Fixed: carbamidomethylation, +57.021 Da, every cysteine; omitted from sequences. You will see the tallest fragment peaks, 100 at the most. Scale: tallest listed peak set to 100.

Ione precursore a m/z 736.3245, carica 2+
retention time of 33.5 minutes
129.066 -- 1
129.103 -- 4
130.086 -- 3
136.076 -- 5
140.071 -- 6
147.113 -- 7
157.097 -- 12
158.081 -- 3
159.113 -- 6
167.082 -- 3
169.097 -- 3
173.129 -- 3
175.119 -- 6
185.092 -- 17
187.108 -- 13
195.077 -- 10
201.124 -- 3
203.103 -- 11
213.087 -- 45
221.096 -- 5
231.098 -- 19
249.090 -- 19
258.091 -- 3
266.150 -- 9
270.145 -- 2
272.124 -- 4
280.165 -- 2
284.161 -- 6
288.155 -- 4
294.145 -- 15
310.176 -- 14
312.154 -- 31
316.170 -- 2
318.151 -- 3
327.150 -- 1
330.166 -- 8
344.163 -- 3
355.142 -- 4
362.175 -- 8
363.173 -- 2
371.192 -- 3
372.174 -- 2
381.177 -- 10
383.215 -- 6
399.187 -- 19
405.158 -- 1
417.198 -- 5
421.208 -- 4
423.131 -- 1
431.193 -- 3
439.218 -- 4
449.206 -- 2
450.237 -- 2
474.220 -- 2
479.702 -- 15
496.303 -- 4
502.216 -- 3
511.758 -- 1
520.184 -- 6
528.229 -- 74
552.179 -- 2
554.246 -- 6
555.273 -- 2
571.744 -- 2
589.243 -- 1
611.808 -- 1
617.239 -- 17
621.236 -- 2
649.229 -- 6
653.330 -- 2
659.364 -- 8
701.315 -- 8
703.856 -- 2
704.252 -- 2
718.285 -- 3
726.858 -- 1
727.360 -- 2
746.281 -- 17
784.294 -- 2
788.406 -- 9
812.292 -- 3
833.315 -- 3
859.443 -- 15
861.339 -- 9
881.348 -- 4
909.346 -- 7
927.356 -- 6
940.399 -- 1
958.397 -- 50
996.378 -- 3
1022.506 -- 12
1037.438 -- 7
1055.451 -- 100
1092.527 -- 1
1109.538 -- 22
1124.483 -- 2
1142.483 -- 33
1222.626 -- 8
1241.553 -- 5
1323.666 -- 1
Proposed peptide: ETVSPPCFDEYK [near certain, 99%]
Mods: only the fixed ones
Calculated mass: 1470.6337 Da
Error: +0.5 ppm
Cleavages seen: 10 of 11
Precursor neutral mass: 1470.634 Da
Annotation: y1 = 147.11, y2 = 310.18, y3 = 439.22, y4 = 554.25, y5 = 701.32, y6 = 861.34, y7 = 958.40, y7^2+ = 479.70, y8 = 1055.45, y8^2+ = 528.23, y9 = 1142.48, y9^2+ = 571.74, y10 = 1241.55, b2 = 231.10, b3 = 330.17, b4 = 417.20, y1-H2O = 129.10, y1-NH3 = 130.09, y3-H2O = 421.21, y8-H2O = 1037.44, b2-H2O = 213.09, b3-H2O = 312.15, b4-H2O = 399.19, a2 = 203.10, SP-CO internal = 157.10, VS-CO internal = 159.11, SP-H2O internal = 167.08, VS-H2O internal = 169.10, TV-CO internal = 173.13, SP internal = 185.09, VS internal = 187.11, TV internal = 201.12, PC internal = 258.09, VSP-H2O internal = 266.15, TVS-H2O internal = 270.15, VSP internal = 284.16, TVS internal = 288.16, PPC internal = 355.14, PCF internal = 405.16, CFD internal = 423.13, PPCF internal = 502.22, PCFD internal = 520.18, CFDE internal = 552.18, PPCFD internal = 617.24, PCFDE internal = 649.23, PPCFDE internal = 746.28, PCFDEY internal = 812.29, Y immonium = 136.08

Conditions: The experiment used HCD for fragmentation. No biological sample was used; the peptides were synthesised.